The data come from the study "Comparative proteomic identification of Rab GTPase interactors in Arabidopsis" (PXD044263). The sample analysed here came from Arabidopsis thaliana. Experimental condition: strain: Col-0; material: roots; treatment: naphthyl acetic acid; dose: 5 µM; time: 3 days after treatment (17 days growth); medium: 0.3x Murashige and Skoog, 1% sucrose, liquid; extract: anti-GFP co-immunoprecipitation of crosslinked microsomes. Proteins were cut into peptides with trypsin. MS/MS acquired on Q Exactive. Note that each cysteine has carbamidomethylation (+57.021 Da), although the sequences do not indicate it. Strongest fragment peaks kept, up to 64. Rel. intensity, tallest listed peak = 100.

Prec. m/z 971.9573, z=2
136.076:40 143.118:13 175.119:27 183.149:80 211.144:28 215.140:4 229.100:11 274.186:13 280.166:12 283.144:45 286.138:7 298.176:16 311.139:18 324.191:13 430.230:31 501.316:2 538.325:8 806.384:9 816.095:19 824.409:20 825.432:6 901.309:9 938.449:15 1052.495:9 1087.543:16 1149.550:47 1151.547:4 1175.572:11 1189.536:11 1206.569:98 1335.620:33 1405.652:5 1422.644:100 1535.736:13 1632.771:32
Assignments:
Imm-Y 136.076
y1 175.119
int PI-CO 183.149
int PI 211.144
y2 274.186
int PIS-H2O 280.166
a2 283.144
int PIS 298.176
b2 311.139
y4 501.316
y6 824.409
y7 938.449
y8 1052.495
y9 1149.550
y10-NH3 1189.536
y10 1206.569
y11 1335.620
y12 1422.644
y13 1535.736
y14 1632.771
First choice: YFPISEGPNNCYNIVR (99%)
Chemical formula: C87H127N23O26S; Calculated mass: 1941.9043 Da; Precursor error: -2.2 ppm; Bonds covered: 12 of 15